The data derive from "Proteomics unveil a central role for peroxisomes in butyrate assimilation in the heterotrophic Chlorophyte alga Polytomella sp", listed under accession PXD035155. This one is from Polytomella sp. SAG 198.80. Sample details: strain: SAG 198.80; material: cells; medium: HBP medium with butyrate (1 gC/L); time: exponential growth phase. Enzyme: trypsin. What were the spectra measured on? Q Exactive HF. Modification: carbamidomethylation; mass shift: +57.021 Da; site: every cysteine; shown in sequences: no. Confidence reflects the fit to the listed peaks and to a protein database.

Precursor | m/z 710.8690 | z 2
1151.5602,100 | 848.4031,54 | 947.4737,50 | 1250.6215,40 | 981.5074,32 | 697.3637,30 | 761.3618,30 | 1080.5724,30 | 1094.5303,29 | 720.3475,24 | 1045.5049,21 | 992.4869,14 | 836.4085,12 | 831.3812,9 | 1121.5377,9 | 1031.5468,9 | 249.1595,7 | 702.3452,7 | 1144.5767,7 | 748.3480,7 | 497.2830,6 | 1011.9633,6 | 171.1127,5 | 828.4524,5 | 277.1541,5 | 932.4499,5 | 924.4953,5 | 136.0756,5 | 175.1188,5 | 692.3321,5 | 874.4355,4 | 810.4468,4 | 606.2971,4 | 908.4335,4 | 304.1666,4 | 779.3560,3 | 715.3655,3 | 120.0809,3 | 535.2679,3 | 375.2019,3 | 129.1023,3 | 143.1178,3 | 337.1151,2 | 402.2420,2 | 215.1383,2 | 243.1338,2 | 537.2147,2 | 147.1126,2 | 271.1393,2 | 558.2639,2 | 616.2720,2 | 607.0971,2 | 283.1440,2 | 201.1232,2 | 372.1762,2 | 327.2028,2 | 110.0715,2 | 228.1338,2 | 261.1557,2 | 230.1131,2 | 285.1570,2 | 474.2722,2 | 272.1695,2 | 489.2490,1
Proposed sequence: AVVGFVQNAQMTR (confidence 99%)
Modified residues: none
Formula: C61H101N19O18S
Mass error: -4.1 ppm
Cleavages seen: 9 of 12
Protein: FAD-binding FR-type domain-containing protein (PPAR00522_LOCUS19663, A0A7S0VKP8)
Neutral mass: 1419.723 Da
Peak assignments: 120.0809 F immonium, 143.1178 a2, 171.1127 b2, 175.1188 y1, 228.1338 VQ internal, 304.1666 VGF internal, 327.2028 b4, 375.2019 FVQ internal, 474.2722 b5, 489.2490 FVQN internal, 535.2679 y4, 606.2971 y5, 720.3475 y6, 831.3812 y7-NH3, 848.4031 y7, 947.4737 y8, 1094.5303 y9, 1151.5602 y10, 1250.6215 y11